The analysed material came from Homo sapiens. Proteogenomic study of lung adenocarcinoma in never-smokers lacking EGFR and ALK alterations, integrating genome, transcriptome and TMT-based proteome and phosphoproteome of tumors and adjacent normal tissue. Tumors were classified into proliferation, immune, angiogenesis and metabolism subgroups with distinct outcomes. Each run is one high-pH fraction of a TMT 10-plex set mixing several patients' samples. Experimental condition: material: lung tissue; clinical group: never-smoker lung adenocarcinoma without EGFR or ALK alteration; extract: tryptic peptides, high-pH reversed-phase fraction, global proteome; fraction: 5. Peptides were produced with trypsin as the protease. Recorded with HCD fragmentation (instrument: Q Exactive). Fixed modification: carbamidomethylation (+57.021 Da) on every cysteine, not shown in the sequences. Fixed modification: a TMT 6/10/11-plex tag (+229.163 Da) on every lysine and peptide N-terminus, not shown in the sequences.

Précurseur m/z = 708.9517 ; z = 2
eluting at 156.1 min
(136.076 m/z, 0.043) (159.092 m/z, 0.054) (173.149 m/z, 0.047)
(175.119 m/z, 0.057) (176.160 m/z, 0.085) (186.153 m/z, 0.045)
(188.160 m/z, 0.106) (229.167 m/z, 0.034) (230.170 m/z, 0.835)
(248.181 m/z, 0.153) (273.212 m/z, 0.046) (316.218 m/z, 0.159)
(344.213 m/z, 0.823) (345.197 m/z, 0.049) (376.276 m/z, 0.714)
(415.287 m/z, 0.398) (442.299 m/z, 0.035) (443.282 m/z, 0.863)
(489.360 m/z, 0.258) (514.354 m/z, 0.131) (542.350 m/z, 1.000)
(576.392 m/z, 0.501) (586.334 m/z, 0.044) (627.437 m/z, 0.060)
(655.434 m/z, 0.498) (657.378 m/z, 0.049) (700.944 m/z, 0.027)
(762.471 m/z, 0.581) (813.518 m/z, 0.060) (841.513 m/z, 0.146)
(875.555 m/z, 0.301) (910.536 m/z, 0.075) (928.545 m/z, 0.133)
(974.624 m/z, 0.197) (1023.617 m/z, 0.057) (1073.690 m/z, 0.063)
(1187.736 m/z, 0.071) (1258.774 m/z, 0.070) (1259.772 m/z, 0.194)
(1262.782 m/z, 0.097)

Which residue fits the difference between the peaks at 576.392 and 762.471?
That is a gap of 186.079, so it matches tryptophan (W) (residue mass 186.079).

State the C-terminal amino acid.
Lysine (K)

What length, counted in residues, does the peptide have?
The peptide has 8 residues.

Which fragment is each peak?
y1 (376.276), y2 (489.360), y3 (576.392), y4 (762.471), y5 (875.555), y6 (974.624), y7 (1073.690), b1 (344.213), b2 (443.282), b3 (542.350), b4 (655.434), b5 (841.513), b6 (928.545), b6-H2O (910.536), b7-H2O (1023.617), a1 (316.218), a2 (415.287), a3 (514.354), a4 (627.437), a5 (813.518), immonium W (159.092), whole tag (230.170)

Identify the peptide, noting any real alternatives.
NVVIWSIK, very strong

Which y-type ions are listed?
y1, y2, y3, y4, y5, y6 and y7.